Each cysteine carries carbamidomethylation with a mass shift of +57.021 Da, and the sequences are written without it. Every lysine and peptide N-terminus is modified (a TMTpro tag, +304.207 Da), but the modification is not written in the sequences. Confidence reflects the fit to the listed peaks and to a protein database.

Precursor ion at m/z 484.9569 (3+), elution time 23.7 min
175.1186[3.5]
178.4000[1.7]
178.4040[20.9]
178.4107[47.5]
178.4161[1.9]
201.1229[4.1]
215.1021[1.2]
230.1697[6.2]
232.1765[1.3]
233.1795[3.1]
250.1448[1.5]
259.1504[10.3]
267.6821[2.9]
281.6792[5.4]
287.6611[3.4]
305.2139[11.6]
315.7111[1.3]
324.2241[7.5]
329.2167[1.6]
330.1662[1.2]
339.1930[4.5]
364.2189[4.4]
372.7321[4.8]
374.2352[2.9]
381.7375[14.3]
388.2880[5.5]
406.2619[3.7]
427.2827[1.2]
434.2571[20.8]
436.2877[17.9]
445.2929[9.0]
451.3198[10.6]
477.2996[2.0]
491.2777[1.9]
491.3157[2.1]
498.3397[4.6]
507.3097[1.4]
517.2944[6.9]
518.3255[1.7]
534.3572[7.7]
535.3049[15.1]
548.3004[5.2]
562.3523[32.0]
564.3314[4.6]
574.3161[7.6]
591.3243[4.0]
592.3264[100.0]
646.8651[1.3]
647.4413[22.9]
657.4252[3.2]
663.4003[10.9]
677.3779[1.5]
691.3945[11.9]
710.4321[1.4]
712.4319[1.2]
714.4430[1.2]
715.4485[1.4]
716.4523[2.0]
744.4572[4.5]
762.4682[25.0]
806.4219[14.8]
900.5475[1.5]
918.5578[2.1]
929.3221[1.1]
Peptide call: ETGVDLT[-18.0106]K
Match confidence: 90%
Modified residues: dehydration on T7
Monoisotopic mass: 1451.8481 Da
Precursor error: +0.5 ppm
Matched intensity: 58%
Bond coverage: 7 of 7
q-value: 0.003
Taxon: Homo sapiens
Order not fixed by the main ion series: none
Fragment annotation: 592.3264 is b3; 762.4682 is y4; 647.4413 is y3; 434.2571 is b1; 535.3049 is b2; 806.4219 is b5; 381.7375 is y4++; 691.3945 is b4; 305.2139 is intact tag; 663.4003 is a4; 451.3198 is y1; 534.3572 is y2; 574.3161 is b3-H2O; 324.2241 is y3++; 517.2944 is b2-H2O; 372.7321 is y4-H2O++; 564.3314 is a3; 744.4572 is y4-H2O; 406.2619 is a1; 267.6821 is y2++; 918.5578 is y6; 900.5475 is y6-H2O; 507.3097 is a2; 315.7111 is y3-NH3++; 215.1021 is internal VD

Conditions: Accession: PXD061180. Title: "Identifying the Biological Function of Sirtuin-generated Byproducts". The sample comes from Homo sapiens. Recorded for this sample: strain: HCT116; material: cell lysate; extract: soluble fraction after 48-58 °C heat gradient; multiplexed treatments: water control, O-acetyl-ADP-ribose, ADP-ribose, nicotinamide, NAD, AMP (1 mM each). Peptides were produced with trypsin as the protease. Mass spectrometer: Orbitrap Fusion Lumos. Fragmentation method: HCD.